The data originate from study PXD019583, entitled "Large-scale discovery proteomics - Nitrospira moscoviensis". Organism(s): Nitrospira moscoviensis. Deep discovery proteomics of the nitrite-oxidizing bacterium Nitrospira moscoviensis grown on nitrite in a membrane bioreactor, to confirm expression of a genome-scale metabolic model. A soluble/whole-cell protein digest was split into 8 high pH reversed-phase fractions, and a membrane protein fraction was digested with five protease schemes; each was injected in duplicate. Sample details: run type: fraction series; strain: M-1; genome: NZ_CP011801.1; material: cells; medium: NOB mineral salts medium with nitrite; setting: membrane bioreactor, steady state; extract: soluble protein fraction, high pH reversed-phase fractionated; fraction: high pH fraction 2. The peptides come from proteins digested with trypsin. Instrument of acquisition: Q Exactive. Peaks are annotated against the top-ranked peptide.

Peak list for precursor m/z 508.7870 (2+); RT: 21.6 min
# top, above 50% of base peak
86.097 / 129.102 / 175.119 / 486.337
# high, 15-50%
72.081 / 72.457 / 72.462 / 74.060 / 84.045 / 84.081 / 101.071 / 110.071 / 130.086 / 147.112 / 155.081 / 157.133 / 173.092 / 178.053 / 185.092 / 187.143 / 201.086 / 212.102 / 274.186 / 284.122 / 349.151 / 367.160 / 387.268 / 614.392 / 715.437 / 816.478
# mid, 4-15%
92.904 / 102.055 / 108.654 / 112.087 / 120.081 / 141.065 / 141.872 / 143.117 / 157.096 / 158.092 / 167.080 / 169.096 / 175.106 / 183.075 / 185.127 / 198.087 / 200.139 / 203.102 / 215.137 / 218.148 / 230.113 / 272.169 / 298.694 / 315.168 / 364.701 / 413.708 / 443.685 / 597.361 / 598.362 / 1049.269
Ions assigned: 175.119 = y1 +R | 274.186 = y2 +V | 387.268 = y3 +I | 486.337 = y4 +V | 614.392 = y5 +Q | 715.437 = y6 +T | 816.478 = y7 +T | 201.086 = b2 +EA | 158.092 = y1-NH3 | 597.361 = y5-NH3 | 183.075 = b2-H2O | 284.122 = b3-H2O | 102.055 = a1 | 173.092 = a2 | 175.106 = internal-TT-CO | 185.092 = internal-TT-H2O | 203.102 = internal-TT | 212.102 = internal-TQ-H2O | 230.113 = internal-TQ | 72.081 = V immonium | 74.060 = T immonium | 84.045 = E-H2O immonium | 86.097 = L/I immonium | 101.071 = Q immonium | 112.087 = R-NH3 immonium
Sequence: EATTQVIVR (99%)
Calculated mass: 1015.5662 Da
Mass error: -6.6 ppm
Explained intensity: 53%
Backbone bonds with an ion: 7 of 8
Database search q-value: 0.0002
Organism: Nitrospira moscoviensis
Neutral mass: 1015.559 Da